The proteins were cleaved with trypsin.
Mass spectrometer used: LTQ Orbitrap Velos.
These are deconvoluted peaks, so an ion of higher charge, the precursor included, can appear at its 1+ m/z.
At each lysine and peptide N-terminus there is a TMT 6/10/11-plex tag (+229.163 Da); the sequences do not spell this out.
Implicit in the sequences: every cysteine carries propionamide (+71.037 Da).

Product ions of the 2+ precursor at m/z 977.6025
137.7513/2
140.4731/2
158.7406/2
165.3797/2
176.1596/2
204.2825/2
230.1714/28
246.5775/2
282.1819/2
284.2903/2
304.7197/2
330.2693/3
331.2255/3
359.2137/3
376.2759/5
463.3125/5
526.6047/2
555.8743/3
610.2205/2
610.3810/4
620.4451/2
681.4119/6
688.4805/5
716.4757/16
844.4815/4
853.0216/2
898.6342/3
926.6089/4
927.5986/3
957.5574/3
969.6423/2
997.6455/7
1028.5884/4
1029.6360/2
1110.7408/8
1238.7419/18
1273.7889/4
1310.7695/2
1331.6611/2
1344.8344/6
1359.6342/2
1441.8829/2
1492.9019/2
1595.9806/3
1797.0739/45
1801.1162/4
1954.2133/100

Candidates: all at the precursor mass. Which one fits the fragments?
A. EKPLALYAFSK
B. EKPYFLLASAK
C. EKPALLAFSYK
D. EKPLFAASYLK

Pick A, EKPLALYAFSK. Matched b and y ions stand at 17 for A, 5 for B, 10 for C and 7 for D.

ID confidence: 99%
Fragment annotation:
m/z 230.1714: intact tag
m/z 282.1819: int PLA
m/z 359.2137: b1
m/z 376.2759: y1
m/z 463.3125: y2
m/z 555.8743: b6++
m/z 610.3810: y3
m/z 681.4119: y4
m/z 688.4805: a2
m/z 716.4757: b2
m/z 844.4815: y5
m/z 926.6089: b4
m/z 957.5574: y6
m/z 997.6455: b5
m/z 1028.5884: y7
m/z 1110.7408: b6
m/z 1238.7419: y9
m/z 1273.7889: b7
m/z 1344.8344: b8
m/z 1595.9806: y10
m/z 1954.2133: p